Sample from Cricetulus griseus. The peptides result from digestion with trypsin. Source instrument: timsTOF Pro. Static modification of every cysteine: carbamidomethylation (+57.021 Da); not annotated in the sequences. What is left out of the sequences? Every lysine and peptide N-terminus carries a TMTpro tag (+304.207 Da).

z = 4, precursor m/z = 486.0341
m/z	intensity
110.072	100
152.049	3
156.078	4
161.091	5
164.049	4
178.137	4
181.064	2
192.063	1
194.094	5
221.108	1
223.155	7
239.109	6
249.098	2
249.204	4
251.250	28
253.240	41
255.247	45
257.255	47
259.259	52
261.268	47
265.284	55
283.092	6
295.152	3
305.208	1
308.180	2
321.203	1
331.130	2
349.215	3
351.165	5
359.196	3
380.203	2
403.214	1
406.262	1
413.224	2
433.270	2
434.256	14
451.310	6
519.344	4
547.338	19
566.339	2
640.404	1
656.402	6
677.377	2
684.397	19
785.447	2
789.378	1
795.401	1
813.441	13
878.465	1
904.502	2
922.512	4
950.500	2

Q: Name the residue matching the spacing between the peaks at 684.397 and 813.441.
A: A gap of 129.044 fits glutamate (E), residue mass 129.043.

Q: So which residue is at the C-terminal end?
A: Lysine, K.

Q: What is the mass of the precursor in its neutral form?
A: Multiplying (m/z − 1.00728) by 4 gives a neutral mass of 1940.107 Da.

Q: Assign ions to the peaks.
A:
y2 +DK: 566.339
b1 +E: 434.256
b2 +L: 547.338
b3 +H: 684.397
b4 +E: 813.441
b5 +H: 950.500
y3-17: 677.377
a1: 406.262
a2: 519.344
a3: 656.402
a4: 785.447
immonium H: 110.072

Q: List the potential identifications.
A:
* ELHEHLLAQDK, confident

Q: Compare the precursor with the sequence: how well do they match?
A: The theoretical value, m/z 486.0317, yields a relative error of +5.0 ppm.

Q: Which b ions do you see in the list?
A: b1, b2, b3, b4 and b5.

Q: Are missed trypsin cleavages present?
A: Zero.

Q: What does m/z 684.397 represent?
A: Peak m/z 684.397 -> b3: the first 3 residues (ELH), charge 1+.